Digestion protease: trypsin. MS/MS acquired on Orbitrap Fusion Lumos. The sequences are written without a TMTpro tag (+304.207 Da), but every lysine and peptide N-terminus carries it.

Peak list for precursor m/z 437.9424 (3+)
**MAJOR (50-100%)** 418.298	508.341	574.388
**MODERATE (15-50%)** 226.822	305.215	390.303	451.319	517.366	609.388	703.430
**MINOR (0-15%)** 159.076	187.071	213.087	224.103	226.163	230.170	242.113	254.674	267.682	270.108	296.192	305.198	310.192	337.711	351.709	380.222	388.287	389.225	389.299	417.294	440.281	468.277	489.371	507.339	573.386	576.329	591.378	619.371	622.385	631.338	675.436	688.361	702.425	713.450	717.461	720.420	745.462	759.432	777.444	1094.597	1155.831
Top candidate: LVGETGK 95%
Mods: only the fixed ones
Formula: C46[13C]14H104N10[15N]4O17
Theoretical neutral mass: 1310.8055 Da
Intensity explained: 79%
Backbone bonds with an ion: 6 of 6
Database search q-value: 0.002
Protein match: Protein-L-isoaspartate O-methyltransferase (AZI87_00675, A0A162GCT9)
Residues the ladder does not order: none
What each peak is: 159.076: internal TG, 187.071: internal GE, 226.163: y1^2+, 254.674: y2^2+, 296.192: y3-H2O^2+, 305.198: y3^2+, 305.215: whole tag, 389.225: y5-H2O^2+, 390.303: a1, 418.298: b1, 451.319: y1, 489.371: a2, 508.341: y2, 517.366: b2, 574.388: b3, 591.378: y3-H2O, 609.388: y3, 675.436: a4, 703.430: b4, 720.420: y4-H2O, 777.444: y5-H2O